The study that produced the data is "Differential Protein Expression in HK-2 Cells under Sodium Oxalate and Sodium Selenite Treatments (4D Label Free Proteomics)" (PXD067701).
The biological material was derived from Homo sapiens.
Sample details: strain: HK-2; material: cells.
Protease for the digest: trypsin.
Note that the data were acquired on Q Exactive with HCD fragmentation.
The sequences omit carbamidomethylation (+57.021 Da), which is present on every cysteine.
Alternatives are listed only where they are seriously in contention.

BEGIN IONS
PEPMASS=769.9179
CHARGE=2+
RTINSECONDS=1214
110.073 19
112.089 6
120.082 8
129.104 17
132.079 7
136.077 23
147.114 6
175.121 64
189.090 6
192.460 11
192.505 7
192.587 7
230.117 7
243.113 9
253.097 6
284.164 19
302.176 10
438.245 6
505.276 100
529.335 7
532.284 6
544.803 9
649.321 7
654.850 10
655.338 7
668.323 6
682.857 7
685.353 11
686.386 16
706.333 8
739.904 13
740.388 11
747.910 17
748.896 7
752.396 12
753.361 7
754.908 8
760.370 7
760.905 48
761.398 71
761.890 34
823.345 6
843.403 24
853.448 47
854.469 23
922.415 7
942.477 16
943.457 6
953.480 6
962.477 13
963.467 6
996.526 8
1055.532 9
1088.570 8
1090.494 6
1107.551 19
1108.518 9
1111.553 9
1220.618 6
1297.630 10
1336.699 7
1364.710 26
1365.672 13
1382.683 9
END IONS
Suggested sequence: STLIDRPAPHFER
Confidence: 0.99
Other possibilities: n/a
Theoretical neutral mass: 1537.8001 Da
Cleavages seen: 7 of 12
Measured neutral mass: 1537.821 Da
Cleavage: one end was not made by the enzyme
Residues whose order the peaks leave open: S1-T2, I4-D5, P7-A8, P9-H10, F11-E12
Labelled peaks: 175.12 is y1, 685.35 is y5, 853.45 is y7, 505.28 is y8^2, 189.09 is b2, 302.18 is b3, 686.39 is b6, 854.47 is b8, 544.80 is b10^2, 1364.71 is b12, 682.86 is b12^2, 668.32 is y5-NH3, 1107.55 is y9-NH3, 1220.62 is y10-NH3, 284.16 is b3-H2O, 760.91 is p-H2O^2, 761.40 is p-NH3^2, 110.07 is imm. H, 112.09 is imm. R-NH3, 120.08 is imm. F